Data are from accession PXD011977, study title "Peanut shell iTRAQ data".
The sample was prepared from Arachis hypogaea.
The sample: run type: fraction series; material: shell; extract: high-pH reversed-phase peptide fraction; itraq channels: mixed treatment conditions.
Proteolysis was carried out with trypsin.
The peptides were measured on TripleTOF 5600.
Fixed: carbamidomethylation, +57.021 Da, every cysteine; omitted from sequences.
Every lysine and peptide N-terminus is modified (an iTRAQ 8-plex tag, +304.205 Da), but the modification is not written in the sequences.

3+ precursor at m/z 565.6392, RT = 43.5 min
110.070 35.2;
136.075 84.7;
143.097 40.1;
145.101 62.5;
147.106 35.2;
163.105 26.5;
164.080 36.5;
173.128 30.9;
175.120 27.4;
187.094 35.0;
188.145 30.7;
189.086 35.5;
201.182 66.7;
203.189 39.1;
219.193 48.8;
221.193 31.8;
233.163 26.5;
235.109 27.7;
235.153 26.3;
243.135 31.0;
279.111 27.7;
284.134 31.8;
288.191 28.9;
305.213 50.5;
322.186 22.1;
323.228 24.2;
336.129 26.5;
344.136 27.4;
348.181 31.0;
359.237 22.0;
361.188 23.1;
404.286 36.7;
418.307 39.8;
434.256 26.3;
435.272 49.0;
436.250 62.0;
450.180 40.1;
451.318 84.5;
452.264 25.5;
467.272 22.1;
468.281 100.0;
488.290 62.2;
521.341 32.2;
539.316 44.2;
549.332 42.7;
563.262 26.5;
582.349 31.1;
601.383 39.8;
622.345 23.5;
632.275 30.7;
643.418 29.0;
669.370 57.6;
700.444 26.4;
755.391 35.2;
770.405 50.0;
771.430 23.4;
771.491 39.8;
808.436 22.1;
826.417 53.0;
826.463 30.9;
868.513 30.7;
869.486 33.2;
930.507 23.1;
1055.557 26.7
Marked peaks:
mz,ion
175.12,y1+ +R
322.19,y2+ +F
435.27,y3+ +I
582.35,y4+ +F
669.37,y5+ +S
770.41,y6+ +T
869.49,y7+ +V
1055.56,y9+ +N[+0.9840]A
468.28,b1+ +Y
539.32,b2+ +A
755.39,b4+ +TN[+0.9840]
826.42,b5+ +A
622.35,b3-H2O+
136.08,Imm-Y
305.21,cleaved tag
Ranked matches:
  YATN[+0.9840]AVTSFIFR 0.99
Modified residues: deamidation on N4
Elemental formula: C72[13C]7H119N18[15N]O22
Monoisotopic mass: 1693.8982 Da
Cleavages seen: 11 of 11
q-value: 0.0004
Precursor neutral mass: 1693.896 Da
Residues the ladder does not order: none